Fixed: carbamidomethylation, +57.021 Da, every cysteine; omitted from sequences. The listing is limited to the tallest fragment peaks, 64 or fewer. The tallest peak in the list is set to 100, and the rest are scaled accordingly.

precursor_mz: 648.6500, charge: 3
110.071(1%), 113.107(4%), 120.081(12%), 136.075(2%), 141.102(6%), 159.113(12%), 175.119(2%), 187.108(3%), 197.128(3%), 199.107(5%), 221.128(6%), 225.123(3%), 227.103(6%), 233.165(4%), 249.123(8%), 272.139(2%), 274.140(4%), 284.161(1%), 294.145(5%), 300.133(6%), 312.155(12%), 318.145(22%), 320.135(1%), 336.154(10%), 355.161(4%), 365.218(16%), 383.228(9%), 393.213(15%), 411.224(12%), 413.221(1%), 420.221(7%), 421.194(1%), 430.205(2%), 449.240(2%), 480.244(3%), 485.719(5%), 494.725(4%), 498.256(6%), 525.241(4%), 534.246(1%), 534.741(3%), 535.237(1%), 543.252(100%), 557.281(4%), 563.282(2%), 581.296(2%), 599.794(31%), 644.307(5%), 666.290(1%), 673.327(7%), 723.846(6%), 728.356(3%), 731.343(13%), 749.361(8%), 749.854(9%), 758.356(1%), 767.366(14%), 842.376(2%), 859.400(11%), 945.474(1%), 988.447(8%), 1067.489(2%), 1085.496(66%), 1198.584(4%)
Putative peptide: [-17.0265]-QLSVSTFLPEQSSHGTSR
Confidence in the match: 0.90
Modifications: cyclisation to pyroglutamate on the N-terminus
Elemental formula: C83H130N24O30
Calculated mass: 1942.9385 Da
Protein: Glutamate receptor ionotropic, delta-1 (GRID1, Q9ULK0)
Protein positions: 924-941
Protein's organism: Homo sapiens
Precursor neutral mass: 1942.928 Da
Ion assignments:
ion	m/z
y1 +R	175.119
y4 +GTS	420.221
y5 +H	557.281
y6 +S	644.307
y7 +S	731.343
y8 +Q	859.400
y8(2+)	430.205
y9 +E	988.447
y9(2+)	494.725
y10 +P	1085.496
y10(2+)	543.252
y11 +L	1198.584
y11(2+)	599.794
y12(2+) +F	673.327
y13(2+) +T	723.846
y14(2+) +S	767.366
b2 +[-17.0265]-QL	225.123
b3 +S	312.155
b4 +V	411.224
b5 +S	498.256
y8-NH3	842.376
y8-H2O(2+)	421.194
y9-H2O(2+)	485.719
y10-H2O	1067.489
y10-H2O(2+)	534.246
y10-NH3(2+)	534.741
y14-H2O(2+)	758.356
b3-H2O	294.145
b4-H2O	393.213
b5-H2O	480.244
b6-H2O	581.296
b7-H2O	728.356
a2	197.128
a3	284.161
a4	383.228
internal-SV-CO	159.113
internal-SV	187.108
internal-PE-CO	199.107
internal-TF-CO	221.128
internal-PE	227.103
internal-TF	249.123
internal-SVS	274.140
internal-STF-H2O	318.145
internal-STF	336.154
internal-PEQ	355.161
internal-STFL	449.240
immonium H	110.071
immonium F	120.081

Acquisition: The sample was prepared from Homo sapiens. Tandem mass spectra were obtained by HCD.